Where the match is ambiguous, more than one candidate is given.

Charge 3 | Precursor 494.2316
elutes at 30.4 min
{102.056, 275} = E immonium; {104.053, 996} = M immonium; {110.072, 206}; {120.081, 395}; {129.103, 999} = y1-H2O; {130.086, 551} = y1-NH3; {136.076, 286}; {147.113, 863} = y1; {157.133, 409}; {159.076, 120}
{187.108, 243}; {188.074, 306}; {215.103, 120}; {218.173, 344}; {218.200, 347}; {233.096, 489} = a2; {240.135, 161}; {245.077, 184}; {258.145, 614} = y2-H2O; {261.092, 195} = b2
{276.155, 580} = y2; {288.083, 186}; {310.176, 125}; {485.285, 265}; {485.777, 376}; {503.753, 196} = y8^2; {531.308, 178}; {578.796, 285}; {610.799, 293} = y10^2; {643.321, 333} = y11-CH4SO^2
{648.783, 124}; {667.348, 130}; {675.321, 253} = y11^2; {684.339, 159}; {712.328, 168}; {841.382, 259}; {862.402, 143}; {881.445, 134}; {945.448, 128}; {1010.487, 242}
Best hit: MEDVIARM[Oxidation]QDEK (confidence 90%)
Modifications: oxidation on M8 | Elemental formula: C59H101N17O23S2 | Explained intensity: 52% | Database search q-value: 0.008 | Taxon: Mus musculus | Observed mass: 1479.673 Da | Order taken from the database: D3-V4, I5-D10

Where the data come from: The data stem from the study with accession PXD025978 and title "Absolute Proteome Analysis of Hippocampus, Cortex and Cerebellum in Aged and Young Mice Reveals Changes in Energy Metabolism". This sample is of Mus musculus origin. The sample: strain: C57BL/10J; extract: SDS lysate, MED FASP LysC and trypsin digest. Peptides were produced with trypsin as the protease. Setup: Q Exactive HF, HCD.